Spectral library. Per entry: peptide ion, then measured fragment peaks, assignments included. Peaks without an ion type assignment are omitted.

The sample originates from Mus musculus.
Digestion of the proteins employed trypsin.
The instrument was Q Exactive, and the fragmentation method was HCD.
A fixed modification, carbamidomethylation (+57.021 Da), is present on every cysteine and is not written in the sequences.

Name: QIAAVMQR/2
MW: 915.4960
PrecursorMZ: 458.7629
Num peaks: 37
72.081 43 immonium V
84.045 21 immonium Q-NH3
86.097 83 immonium L/I
101.071 17 a1
104.053 6 immonium M
112.087 5 immonium R-NH3
115.087 13 int. AA-CO
143.082 19 int. AA
143.118 10 int. AV-CO
157.134 5 int. IA-CO
158.092 6 y1-NH3
171.112 5 int. AV
175.119 34 y1
185.129 4 int. IA
214.155 66 a2
224.140 27 b2-H2O
225.123 8 b2-NH3
242.150 19 b2
260.106 4 int. MQ
267.148 4 y4^2
286.153 7 y2-NH3
294.155 4 y5-NH3^2
295.179 9 b3-H2O
296.161 35 b3-NH3
303.177 10 y2
313.188 3 b3
366.215 5 b4-H2O
367.197 20 b4-NH3
417.193 7 y3-NH3
434.218 47 y3
449.751 62 prec-H2O^2
465.283 5 b5-H2O
516.260 2 y4-NH3
533.287 43 y4
604.325 36 y5
675.362 100 y6
788.446 5 y7
Assignment confidence: 90%

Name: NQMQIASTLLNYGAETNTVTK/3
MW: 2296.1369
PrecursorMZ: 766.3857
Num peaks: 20
226.083 11 b2-NH3
243.109 40 b2
248.160 17 y2
347.229 7 y3
374.150 13 b3
502.210 20 b4
615.296 21 b5
663.370 28 y6
686.331 17 b6
792.411 28 y7
856.406 14 b8-H2O
863.449 29 y8
874.413 15 b8
920.469 100 y9
969.488 13 b9-H2O
970.476 11 b9-NH3
987.500 15 b9
1083.534 31 y10
1197.580 29 y11
1310.665 13 y12
Assignment confidence: 99%

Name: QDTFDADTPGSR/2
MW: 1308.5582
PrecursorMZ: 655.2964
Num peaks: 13
101.071 44 a1
120.081 74 immonium F
175.120 46 y1
226.082 35 b2-H2O
244.092 47 b2
327.130 27 b3-H2O
416.227 41 y4
517.273 65 y5
632.299 30 y6
646.288 100 prec-H2O^2
703.339 30 y7
818.363 76 y8
965.420 27 y9
Assignment confidence: 90%